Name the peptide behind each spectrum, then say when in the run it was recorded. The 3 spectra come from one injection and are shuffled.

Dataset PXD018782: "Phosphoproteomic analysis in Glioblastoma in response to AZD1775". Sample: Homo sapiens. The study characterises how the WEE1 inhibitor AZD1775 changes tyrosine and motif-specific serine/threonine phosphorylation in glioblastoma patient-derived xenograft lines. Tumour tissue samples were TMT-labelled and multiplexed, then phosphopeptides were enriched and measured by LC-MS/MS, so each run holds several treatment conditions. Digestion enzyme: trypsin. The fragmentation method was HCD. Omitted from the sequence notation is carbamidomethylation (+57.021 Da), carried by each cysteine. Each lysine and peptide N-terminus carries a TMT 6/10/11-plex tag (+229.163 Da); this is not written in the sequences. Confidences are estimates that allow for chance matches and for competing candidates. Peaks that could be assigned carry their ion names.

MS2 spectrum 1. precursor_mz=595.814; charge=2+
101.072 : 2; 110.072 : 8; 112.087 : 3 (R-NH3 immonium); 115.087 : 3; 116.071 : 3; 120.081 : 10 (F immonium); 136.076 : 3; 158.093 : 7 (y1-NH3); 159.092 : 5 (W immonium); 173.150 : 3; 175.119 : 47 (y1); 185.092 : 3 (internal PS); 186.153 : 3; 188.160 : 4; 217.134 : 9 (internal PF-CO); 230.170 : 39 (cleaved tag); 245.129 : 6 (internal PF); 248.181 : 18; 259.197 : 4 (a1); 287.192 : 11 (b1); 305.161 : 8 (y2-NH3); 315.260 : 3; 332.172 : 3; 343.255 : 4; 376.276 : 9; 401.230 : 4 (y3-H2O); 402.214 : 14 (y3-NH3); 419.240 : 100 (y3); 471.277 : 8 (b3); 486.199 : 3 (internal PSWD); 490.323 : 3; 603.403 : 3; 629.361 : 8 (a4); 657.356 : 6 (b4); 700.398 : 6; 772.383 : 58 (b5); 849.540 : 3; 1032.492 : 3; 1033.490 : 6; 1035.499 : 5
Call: GPSWDPFR (confident, 98%)
RT: 34.0 min

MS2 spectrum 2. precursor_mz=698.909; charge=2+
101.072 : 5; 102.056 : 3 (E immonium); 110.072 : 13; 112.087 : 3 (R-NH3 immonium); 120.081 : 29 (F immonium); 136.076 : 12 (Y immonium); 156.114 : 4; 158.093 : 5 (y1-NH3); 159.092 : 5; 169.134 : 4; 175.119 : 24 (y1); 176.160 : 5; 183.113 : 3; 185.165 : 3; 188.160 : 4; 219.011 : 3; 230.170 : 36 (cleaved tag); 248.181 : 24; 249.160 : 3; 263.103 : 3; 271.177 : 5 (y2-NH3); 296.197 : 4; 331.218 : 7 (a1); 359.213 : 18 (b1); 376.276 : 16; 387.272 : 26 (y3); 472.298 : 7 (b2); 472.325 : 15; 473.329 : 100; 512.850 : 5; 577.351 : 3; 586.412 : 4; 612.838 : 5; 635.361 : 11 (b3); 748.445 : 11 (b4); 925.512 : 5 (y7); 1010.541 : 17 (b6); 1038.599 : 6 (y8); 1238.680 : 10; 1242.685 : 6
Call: ELYLFDVLR (confident, 99%)
RT: 44.6 min

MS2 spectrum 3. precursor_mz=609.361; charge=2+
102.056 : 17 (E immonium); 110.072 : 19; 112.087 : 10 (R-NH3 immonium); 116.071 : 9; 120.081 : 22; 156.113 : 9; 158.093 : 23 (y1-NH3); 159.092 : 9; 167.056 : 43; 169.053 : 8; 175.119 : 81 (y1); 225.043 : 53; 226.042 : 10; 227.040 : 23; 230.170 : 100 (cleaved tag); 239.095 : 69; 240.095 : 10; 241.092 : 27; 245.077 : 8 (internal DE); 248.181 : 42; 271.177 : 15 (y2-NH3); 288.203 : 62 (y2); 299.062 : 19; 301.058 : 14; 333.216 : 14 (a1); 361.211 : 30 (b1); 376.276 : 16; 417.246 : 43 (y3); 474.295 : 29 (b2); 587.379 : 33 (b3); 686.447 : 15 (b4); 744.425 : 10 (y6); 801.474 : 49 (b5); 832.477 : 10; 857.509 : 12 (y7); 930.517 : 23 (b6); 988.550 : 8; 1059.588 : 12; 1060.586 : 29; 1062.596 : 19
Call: MLLVDELR (confident, 99%)
RT: 36.9 min